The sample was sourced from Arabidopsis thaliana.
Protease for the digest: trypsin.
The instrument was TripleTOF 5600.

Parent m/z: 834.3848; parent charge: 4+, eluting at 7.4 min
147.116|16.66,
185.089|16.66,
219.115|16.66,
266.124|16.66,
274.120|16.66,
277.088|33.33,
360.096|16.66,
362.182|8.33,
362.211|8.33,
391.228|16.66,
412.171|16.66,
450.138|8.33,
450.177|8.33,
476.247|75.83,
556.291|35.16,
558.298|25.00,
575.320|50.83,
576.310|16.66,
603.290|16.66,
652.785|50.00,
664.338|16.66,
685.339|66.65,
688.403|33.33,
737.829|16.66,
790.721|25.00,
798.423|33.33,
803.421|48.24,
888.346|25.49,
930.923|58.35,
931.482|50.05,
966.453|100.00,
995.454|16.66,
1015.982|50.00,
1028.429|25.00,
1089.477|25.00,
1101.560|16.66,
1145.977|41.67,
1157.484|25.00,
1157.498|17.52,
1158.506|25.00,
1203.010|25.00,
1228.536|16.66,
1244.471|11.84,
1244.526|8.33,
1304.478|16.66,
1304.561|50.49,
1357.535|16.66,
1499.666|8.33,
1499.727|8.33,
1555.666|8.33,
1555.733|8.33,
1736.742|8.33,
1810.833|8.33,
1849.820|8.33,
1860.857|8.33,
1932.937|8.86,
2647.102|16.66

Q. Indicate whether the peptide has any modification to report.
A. Yes - oxidation on M11.

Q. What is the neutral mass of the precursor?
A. Subtract 1.00728 from the m/z and multiply the result by 4: 3333.510 Da.

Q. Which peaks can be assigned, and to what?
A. y(4) = 476.247 | y(5) +V = 575.320 | y(6) +I = 688.403 | y(7) +D = 803.421 | y(8) +Q = 931.482 | y(10)^2+ +AL = 558.298 | y(16) = 1860.857 | y(16)^2+ = 930.923 | y(17)^2+ +A = 966.453 | y(18)^2+ +V = 1015.982 | b(5) = 556.291 | b(6) +E = 685.339 | b(7) +L = 798.423 | b(10) +DDE = 1157.498 | b(11) +M[+15.9949] = 1304.561 | b(11)^2+ = 652.785 | b(13)^2+ +VA = 737.829 | b(20)^2+ = 1145.977 | b(23) +LQD = 2647.102 | y(21)-NH3^2+ = 1203.010 | b(10) iso1 = 1158.506

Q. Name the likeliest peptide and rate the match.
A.
1. HGITFELDDEM[+15.9949]VADDDDREALQDIVNNTK (prob. 99%)